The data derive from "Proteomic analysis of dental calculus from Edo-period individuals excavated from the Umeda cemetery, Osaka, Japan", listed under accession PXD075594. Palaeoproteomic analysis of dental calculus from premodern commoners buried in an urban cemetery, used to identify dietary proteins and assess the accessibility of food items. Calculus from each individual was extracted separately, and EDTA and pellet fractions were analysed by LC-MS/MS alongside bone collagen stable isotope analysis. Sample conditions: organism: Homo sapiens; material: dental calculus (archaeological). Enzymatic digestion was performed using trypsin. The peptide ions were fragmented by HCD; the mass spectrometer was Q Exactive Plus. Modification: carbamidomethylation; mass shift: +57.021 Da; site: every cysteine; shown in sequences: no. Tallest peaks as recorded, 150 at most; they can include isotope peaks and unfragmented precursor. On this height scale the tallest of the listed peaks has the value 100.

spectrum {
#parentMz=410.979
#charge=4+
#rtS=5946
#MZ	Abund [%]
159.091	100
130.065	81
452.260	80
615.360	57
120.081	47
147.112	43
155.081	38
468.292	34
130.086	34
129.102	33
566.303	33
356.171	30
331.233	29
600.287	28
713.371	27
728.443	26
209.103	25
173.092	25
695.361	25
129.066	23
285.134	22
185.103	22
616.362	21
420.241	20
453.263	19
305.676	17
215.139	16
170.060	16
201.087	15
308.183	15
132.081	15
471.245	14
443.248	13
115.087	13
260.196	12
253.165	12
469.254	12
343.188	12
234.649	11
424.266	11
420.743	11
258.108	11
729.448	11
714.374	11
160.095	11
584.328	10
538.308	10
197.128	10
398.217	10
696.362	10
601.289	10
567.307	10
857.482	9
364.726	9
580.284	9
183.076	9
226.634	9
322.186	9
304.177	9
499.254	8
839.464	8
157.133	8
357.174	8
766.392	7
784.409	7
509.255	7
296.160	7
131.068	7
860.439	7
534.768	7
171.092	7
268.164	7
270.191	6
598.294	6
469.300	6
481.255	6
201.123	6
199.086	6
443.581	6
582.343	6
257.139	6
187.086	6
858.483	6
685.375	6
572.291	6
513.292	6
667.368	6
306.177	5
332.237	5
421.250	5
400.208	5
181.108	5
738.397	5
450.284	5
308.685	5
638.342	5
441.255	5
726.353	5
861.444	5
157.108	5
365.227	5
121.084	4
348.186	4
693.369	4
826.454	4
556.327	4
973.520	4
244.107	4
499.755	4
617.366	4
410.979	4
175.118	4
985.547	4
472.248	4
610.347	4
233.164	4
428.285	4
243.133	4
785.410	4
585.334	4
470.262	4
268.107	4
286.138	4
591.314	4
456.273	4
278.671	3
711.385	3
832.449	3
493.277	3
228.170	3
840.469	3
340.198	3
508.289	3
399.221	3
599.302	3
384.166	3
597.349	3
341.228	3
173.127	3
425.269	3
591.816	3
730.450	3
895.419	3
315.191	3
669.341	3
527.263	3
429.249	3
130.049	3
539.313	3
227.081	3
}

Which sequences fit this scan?
EALRWGAEIFHALK
Assignment confidence: very strong

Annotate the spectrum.
120.081: Imm-F
121.084: Imm-F isotope
129.066: int. GA
129.102: y1-H2O
130.086: y1-NH3
147.112: y1
159.091: Imm-W
160.095: Imm-W isotope
173.092: a2
181.108: int. HA-CO
183.076: b2-H2O
201.087: b2
209.103: int. HA
215.139: int. EI-CO
226.634: b4-H2O^2
234.649: y4^2
243.133: int. EI
244.107: int. WG
257.139: int. FH-CO
258.108: int. GAE
260.196: y2
270.191: int. LR
285.134: int. FH
286.138: int. FH isotope
296.160: b3-H2O
308.183: y5^2
308.685: y5^2 isotope
315.191: int. RW-CO
322.186: int. HAL
331.233: y3
332.237: y3 isotope
341.228: int. ALR
343.188: int. RW
348.186: b6-H2O^2
356.171: int. FHA
357.174: int. FHA isotope
364.726: y6^2
365.227: y6^2 isotope
398.217: int. IFH
399.221: int. IFH isotope
400.208: int. RWG
410.979: parent^4
420.241: y7-H2O^2
420.743: y7-H2O^2 isotope
429.249: y7^2
443.248: y11^3
443.581: y11^3 isotope
450.284: y4-H2O
452.260: b4-H2O
453.263: b4-H2O isotope
456.273: int. LRW
468.292: y4
469.254: int. IFHA
470.262: int. IFHA isotope
471.245: int. RWGA
472.248: int. RWGA isotope
493.277: y9^2
513.292: int. LRWG
527.263: int. EIFH
615.360: y5
616.362: y5 isotope
617.366: y5 2nd isotope
638.342: b5-H2O
685.375: a6
695.361: b6-H2O
696.362: b6-H2O isotope
713.371: b6
714.374: b6 isotope
728.443: y6
729.448: y6 isotope
730.450: y6 2nd isotope
766.392: b7-H2O
784.409: b7
785.410: b7 isotope
857.482: y7
858.483: y7 isotope
985.547: y9

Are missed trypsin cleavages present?
1, located after R4.